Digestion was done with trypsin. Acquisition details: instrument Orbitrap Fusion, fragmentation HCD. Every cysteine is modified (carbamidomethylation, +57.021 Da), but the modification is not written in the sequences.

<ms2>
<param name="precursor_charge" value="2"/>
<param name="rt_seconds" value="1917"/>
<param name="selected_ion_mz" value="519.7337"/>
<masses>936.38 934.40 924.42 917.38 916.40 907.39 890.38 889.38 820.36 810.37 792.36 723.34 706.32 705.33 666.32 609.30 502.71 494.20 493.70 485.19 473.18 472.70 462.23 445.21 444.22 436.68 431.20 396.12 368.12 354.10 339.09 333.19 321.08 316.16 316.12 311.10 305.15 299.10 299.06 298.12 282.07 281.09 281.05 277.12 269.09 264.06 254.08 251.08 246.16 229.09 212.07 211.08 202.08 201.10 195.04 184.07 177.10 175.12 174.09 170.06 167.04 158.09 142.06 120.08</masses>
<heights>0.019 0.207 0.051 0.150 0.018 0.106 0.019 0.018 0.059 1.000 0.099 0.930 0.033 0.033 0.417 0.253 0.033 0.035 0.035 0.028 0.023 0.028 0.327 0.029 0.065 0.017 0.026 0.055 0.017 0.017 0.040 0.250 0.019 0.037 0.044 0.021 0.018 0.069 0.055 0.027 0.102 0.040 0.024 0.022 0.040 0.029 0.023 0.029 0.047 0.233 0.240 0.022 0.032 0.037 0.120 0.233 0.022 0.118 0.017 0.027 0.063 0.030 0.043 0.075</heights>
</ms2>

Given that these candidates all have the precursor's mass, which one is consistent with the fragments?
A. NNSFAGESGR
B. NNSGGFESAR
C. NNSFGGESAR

B

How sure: 0.99
Fragment matches: 120.08: Imm-F, 158.09: y1-NH3, 174.09: NS-CO internal, 175.12: y1, 184.07: NS-H2O internal, 201.10: a2, 202.08: NS internal, 211.08: b2-H2O, 212.07: b2-NH3, 229.09: b2, 246.16: y2, 277.12: FE internal, 298.12: b3-H2O, 299.10: b3-NH3, 305.15: y5++, 316.12: b3, 316.16: y3-NH3, 333.19: y3, 444.22: y4-H2O, 445.21: y4-NH3, 462.23: y4, 609.30: y5, 666.32: y6, 705.33: y7-H2O, 723.34: y7, 792.36: y8-H2O, 810.37: y8, 907.39: y9-NH3, 924.42: y9